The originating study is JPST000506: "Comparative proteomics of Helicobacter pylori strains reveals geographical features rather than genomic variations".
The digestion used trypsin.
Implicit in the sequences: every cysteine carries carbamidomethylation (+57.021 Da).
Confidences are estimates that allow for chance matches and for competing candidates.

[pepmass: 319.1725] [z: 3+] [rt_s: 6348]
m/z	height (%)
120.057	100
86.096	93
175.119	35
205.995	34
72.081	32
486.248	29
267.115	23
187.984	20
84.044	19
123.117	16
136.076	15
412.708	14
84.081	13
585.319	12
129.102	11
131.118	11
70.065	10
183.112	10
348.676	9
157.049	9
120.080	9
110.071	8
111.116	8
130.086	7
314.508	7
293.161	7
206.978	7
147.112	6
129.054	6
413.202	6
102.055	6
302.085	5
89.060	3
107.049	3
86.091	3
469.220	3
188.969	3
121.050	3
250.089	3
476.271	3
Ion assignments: 72.081 = V immonium, 84.044 = E-H2O immonium, 84.081 = K-NH3 immonium, 86.096 = L/I immonium, 102.055 = E immonium, 110.071 = H immonium, 129.102 = y1-H2O, 130.086 = y1-NH3, 147.112 = y1, 293.161 = y5++, 348.676 = y6-H2O++, 469.220 = y4-NH3, 486.248 = y4, 585.319 = y5
Plausible peptides:
1. QLEVMAHK [strong]
Modifications: none; Theoretical neutral mass: 954.4957 Da; Bond coverage: 3 of 7; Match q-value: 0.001; Protein: Ribosomal RNA small subunit methyltransferase E (AA973_04795, A0A1A9H9J4); Organism: Helicobacter pylori; Measured neutral mass: 954.496 Da